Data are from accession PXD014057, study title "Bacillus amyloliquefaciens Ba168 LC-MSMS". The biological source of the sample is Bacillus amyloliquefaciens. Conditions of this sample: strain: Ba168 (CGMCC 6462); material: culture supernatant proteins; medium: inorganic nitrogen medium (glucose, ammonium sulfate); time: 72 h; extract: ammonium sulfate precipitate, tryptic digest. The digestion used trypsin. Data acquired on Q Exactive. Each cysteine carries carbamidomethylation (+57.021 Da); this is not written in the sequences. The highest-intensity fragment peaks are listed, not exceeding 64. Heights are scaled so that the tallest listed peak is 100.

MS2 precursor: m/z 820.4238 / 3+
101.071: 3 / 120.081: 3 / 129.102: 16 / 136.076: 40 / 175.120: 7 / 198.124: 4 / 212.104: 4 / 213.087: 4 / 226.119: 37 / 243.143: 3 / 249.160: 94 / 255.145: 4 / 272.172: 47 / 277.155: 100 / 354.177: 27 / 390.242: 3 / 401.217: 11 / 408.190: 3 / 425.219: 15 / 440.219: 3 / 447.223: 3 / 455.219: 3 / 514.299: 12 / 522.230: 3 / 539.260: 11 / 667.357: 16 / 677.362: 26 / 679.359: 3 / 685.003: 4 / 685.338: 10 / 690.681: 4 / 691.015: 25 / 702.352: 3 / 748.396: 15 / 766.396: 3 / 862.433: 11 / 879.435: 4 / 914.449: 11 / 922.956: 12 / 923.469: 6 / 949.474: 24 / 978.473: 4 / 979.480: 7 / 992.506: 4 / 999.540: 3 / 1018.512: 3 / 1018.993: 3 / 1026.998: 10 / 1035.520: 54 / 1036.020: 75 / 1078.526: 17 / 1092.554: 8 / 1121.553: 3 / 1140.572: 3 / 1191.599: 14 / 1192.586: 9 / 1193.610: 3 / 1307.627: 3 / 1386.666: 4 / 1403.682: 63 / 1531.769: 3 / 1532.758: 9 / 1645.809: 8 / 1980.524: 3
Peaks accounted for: b2 277.155 | a2 249.160 | y18^2 13C 1036.020 | y12 1403.682 | y18^2 1035.520 | y2 272.172 | imm. Y 136.076 | internal-PQ 226.119 | internal-PQQ 354.177 | y5 677.362 | y8 949.474 | y9 1078.526 | internal-PQQANK 667.357 | y6 748.396 | y10 1191.599 | y16^2 922.956 | y4 514.299 | internal-PQQAN 539.260 | y7 862.433 | y3 401.217 | y16-NH3^2 914.449 | y18-NH3^2 1026.998 | y14 1645.809 | y1 175.120 | y17-NH3^2 978.473 | internal-PQ-CO 198.124 | internal-PD 213.087 | y18^3 690.681 | y12-NH3 1386.666 | y2-NH3 255.145 | imm. Q 101.071 | y13^2 766.396 | y13 1531.769 | y12^2 702.352 | internal-NK 243.143 | b3 390.242
Best match: LYIPQQANKPDIESNAYIEPR, confident, 99%
Elemental formula: C110H171N29O35
Error: +0.1 ppm
Intensity explained: 82%
Backbone bonds with an ion: 16 of 20
Protein match: Glycoside hydrolase family 18 protein (PV946_20730, A0AAP3YJ64)
Protein positions: 89-109
Taxon: Bacillus amyloliquefaciens
Measured neutral mass: 2458.250 Da
Order not shown by the fragments: L1-Y2, P4-Q5, Q6-A7, P10-D11